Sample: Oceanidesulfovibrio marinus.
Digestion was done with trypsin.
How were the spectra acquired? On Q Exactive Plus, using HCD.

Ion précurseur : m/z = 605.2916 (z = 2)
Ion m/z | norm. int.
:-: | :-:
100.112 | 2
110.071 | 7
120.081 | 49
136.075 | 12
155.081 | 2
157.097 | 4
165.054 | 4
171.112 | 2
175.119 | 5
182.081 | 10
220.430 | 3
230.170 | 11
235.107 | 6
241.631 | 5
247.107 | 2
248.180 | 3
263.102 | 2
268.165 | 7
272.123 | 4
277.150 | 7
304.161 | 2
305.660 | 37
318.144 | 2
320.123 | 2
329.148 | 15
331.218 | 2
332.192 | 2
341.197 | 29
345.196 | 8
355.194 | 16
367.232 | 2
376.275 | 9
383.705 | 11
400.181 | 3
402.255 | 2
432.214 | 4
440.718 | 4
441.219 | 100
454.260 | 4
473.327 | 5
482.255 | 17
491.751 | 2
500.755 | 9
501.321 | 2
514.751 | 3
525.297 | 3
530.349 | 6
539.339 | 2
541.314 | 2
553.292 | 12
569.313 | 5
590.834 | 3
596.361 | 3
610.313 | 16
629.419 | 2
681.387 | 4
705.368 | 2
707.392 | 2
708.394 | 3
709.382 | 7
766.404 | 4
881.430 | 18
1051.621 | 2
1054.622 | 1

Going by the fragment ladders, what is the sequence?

A neutral mass of 1208.569 Da follows from the precursor at m/z 605.2916 with charge 2+.

Take a proton (1.007) as the start and read the b series from the N-terminus:
b1 345.196: +344.189 = D with the terminal +229.16
b2 482.255: +137.059 = H
b3 553.292: +71.037 = A
b4 610.313: +57.021 = G
b5 709.382: +99.069 = V
b6 766.404: +57.022 = G
b7 881.430: +115.026 = D
The last b ion falls 310.14 short of MH+ minus water, which corresponds to a mass that would fit F + Y

Partial sequence: [+229.1629]-DHAGVGD[310.14 Da].

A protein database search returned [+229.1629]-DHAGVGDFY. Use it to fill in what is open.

- FY: calculated 310.132, observed 310.14
The peptide's calculated mass is 1208.566 Da.

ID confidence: very high
Ions assigned: y1 = 182.081 | y2 = 329.148 | b1 = 345.196 | b2 = 482.255 | b3 = 553.292 | b4 = 610.313 | b4++ = 305.660 | b5 = 709.382 | b5++ = 355.194 | b6 = 766.404 | b6++ = 383.705 | b7 = 881.430 | b7++ = 441.219 | b8++ = 514.751 | b7-H2O++ = 432.214 | a2 = 454.260 | a3 = 525.297 | a5 = 681.387 | internal GV = 157.097 | internal DF-CO = 235.107 | internal DF = 263.102 | internal VGD = 272.123 | internal GDF = 320.123 | immonium H = 110.071 | immonium F = 120.081 | immonium Y = 136.075 | whole tag = 230.170